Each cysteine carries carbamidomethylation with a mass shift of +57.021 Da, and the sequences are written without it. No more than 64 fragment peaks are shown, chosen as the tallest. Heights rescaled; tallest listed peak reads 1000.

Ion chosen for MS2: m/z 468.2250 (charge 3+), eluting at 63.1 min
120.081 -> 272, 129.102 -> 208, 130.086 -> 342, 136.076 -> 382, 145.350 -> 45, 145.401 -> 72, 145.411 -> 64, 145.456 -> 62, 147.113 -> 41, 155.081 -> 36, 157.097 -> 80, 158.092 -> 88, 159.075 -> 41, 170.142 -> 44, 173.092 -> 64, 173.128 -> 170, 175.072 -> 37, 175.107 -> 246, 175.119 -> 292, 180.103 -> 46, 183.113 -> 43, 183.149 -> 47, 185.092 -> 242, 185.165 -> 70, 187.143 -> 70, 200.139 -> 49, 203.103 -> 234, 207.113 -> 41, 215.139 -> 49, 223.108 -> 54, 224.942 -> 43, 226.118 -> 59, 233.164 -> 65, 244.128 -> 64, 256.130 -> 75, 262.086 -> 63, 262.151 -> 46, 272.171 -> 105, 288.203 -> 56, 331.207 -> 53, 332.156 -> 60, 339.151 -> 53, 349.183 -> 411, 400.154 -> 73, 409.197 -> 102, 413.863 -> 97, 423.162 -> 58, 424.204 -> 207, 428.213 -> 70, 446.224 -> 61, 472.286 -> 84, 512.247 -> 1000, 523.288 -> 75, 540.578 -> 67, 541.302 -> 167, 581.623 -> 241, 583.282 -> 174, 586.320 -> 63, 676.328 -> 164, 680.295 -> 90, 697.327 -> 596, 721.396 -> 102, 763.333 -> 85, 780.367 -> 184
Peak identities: 136.076 (imm Y), 155.081 (int(TA-H2O)), 158.092 (y1-NH3), 173.092 (int(TA)), 175.072 (int(SS)), 175.107 (a2), 175.119 (y1), 185.092 (b2-H2O), 187.143 (int(TL-CO)), 203.103 (b2), 215.139 (int(TL)), 226.118 (int(TAA-H2O)), 244.128 (int(TAA)), 256.130 (b3-H2O), 262.086 (int(M[+15.9949]N)), 262.151 (y2), 332.156 (y3-NH3), 349.183 (y3), 428.213 (b5-H2O), 446.224 (b5), 512.247 (y4), 541.302 (b6-H2O), 583.282 (y5), 680.295 (y6-NH3), 697.327 (y6), 780.367 (y7-CH4SO)
Interpretation: TTAATLM[+15.9949]NAYSSR (0.99)
Modifications: oxidation on M7
Formula: C57H95N17O22S
Intensity explained: 58%
Cleavages seen: 8 of 12
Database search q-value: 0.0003
Source protein: Kinesin-like protein KIF11 (KIF11, P52732)

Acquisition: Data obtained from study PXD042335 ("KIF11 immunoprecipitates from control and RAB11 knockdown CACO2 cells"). Species of origin: Homo sapiens. Sample details: strain: Caco2; material: cell lysate immunoprecipitate; genotype: RAB11 knockdown; treatment: anti-KIF11 immunoprecipitation. Proteins were proteolysed with trypsin. Spectra from Q Exactive HF, fragmentation method HCD.